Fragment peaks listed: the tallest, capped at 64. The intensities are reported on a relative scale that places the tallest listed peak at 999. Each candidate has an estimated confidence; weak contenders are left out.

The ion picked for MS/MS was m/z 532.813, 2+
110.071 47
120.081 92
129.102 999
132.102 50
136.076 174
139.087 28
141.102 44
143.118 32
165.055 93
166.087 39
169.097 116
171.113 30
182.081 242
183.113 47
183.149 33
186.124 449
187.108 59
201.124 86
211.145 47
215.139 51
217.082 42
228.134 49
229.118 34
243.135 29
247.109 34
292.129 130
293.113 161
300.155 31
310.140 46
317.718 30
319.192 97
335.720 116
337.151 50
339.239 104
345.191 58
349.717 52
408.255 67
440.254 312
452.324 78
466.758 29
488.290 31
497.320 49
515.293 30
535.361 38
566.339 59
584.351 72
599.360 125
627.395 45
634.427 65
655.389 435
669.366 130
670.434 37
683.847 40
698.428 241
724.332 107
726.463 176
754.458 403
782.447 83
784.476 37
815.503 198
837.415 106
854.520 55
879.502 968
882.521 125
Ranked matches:
1) GKPLKLM[+15.9949]VY (prob. 99%)
Chemical formula: C50H85N11O12S
Share of listed intensity explained: 42%
Source protein: Golgi reassembly-stacking protein 1 (GORASP1, Q9BQQ3)
Protein's organism: Homo sapiens
Neutral mass: 1063.611 Da
Assignments:
y1 182.081
y5 669.366
y6 782.447
y7 879.502
y7²⁺ 440.254
b2 186.124
b7 784.476
y7-CH4SO 815.503
y7-CH4SO²⁺ 408.255
b2-NH3 169.097
internal-KPL 339.239
internal-PLKL 452.324
internal-KLM[+15.9949]V 488.290
internal-PLKLM[+15.9949] 599.360
internal-PLKLM[+15.9949]V 698.428
imm Y 136.076
Likely also present: RQIVSAVQY (2+), giving y2 310.140, b4 497.320, b5 584.351, b6 655.389, b7 754.458, b8 882.521

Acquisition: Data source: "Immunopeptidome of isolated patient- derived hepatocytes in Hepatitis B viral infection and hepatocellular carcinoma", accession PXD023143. Organism: Homo sapiens. Protease: none. The spectra come from Orbitrap Fusion Lumos, and fragmentation was by HCD.